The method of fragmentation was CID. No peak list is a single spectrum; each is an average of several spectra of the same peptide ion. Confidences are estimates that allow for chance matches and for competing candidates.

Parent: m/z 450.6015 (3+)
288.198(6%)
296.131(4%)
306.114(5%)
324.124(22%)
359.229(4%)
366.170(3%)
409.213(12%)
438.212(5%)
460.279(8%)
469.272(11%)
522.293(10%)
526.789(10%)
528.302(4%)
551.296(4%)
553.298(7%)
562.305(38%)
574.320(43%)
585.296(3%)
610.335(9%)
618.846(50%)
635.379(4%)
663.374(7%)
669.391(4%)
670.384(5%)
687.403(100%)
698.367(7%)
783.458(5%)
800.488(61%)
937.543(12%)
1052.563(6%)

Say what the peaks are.
y2 +LR 288.198, y3 +A 359.229, y4 +T 460.279, y5 +N 574.320, y6 +L 687.403, y7 +I 800.488, y8 +H 937.543, y8(2+) 469.272, y9 +D 1052.563, y9(2+) 526.789, y10(2+) +A 562.305, y11(2+) +L 618.846, b6 663.374, y6-H2O 669.391, y6-NH3 670.384, y7-NH3 783.458, y10-H2O(2+) 553.298, y11-NH3(2+) 610.335, a6 635.379, internal-ADH 324.124, internal-DHI 366.170

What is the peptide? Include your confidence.
ILADHILNTALR
Estimated confidence: 99%
Alternative assignments: n/a

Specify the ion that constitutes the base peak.
m/z 687.403, ion y6, the last 6 residues (LNTALR), charge 1+.